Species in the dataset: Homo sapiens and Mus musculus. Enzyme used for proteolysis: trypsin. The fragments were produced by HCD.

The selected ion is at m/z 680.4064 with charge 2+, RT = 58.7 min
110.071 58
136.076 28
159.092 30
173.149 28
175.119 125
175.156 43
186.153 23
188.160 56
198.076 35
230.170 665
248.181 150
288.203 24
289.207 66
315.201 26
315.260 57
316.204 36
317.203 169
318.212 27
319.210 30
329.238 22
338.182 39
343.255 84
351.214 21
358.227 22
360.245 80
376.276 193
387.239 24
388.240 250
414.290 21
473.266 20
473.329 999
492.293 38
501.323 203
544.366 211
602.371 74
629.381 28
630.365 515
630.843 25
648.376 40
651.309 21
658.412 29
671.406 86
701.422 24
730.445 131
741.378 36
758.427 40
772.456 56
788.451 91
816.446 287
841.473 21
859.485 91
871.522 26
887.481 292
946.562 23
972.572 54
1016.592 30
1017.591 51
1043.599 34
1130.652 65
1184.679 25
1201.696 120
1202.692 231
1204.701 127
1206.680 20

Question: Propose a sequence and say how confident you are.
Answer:
1. (tmt)-SALEWAPK(tmt) (99%)

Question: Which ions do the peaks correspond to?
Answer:
y1: 376.276
y2: 473.329
y3: 544.366
y4: 730.445
y5: 859.485
y6: 972.572
b1: 317.203
b2: 388.240
b3: 501.323
b4: 630.365
b5: 816.446
b6: 887.481
y5-H2O: 841.473
a1: 289.207
a2: 360.245
a4: 602.371
a5: 788.451
prec-H2O++: 671.406
immonium W: 159.092
tag ion: 230.170

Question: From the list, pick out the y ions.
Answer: y1, y2, y3, y4, y5 and y6.